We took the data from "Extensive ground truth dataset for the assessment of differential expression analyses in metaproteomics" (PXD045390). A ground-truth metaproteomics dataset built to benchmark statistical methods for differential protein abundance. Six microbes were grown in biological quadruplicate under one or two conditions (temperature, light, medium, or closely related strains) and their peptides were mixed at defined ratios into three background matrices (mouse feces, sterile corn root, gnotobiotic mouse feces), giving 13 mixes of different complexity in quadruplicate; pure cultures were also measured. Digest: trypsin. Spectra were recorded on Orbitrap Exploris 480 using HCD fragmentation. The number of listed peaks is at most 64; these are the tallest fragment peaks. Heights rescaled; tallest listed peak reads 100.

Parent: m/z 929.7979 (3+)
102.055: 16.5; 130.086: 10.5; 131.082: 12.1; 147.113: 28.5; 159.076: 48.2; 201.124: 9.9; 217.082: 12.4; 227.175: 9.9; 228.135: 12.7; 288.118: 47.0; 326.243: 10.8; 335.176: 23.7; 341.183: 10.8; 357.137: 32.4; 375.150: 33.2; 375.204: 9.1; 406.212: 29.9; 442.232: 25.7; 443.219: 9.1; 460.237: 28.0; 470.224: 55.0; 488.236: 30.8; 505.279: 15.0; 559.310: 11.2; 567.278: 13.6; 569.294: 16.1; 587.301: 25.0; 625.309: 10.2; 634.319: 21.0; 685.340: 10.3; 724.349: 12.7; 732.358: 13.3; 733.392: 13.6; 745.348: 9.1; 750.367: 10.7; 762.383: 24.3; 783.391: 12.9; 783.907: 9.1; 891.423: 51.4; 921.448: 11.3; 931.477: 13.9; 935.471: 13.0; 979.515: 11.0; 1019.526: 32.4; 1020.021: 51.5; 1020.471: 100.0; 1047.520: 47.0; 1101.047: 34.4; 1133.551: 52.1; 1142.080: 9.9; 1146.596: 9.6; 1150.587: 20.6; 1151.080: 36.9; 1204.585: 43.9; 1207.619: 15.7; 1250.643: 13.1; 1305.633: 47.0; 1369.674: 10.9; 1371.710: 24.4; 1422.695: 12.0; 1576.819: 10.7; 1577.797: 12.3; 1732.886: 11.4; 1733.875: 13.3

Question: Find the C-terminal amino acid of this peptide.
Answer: The residue is lysine (K).

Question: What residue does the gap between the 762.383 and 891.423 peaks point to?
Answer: Taking the difference yields 129.040, in agreement with glutamate (E), residue mass 129.043.

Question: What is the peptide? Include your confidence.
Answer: TGESIVYPAHGVGTITAIEEQEVAGMK
Conf.: confident

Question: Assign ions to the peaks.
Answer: immonium E = 102.055, y1-NH3 = 130.086, a2 = 131.082, y1 = 147.113, b2 = 159.076, int(SI) = 201.124, int(ES) = 217.082, int(VAG) = 228.135, b3 = 288.118, y3 = 335.176, b4-H2O = 357.137, b4 = 375.150, y4 = 406.212, a5 = 460.237, b5-H2O = 470.224, b5 = 488.236, y5 = 505.279, a6 = 559.310, y10++ = 567.278, b6-H2O = 569.294, b6 = 587.301, y6 = 634.319, b14++ = 685.340, b7-H2O = 732.358, y7-NH3 = 745.348, b7 = 750.367, y7 = 762.383, y8 = 891.423, y18++ = 935.471, y20++ = 1019.526, y20++ 13C = 1020.021, y9 = 1020.471, y21++ = 1101.047, y10 = 1133.551, y22++ = 1150.587, y22++ 13C = 1151.080, y11 = 1204.585, y24++ = 1250.643, y12 = 1305.633, b14 = 1369.674, y17 = 1732.886

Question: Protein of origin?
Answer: CarD family transcriptional regulator (RL4615, Q1MAE0, Rhizobium johnstonii), residues 17 to 43; the same sequence is also encoded elsewhere (other genes: 2).

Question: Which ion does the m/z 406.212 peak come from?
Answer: That's y4 at m/z 406.212, in other words the last 4 residues (AGMK), charge 1+.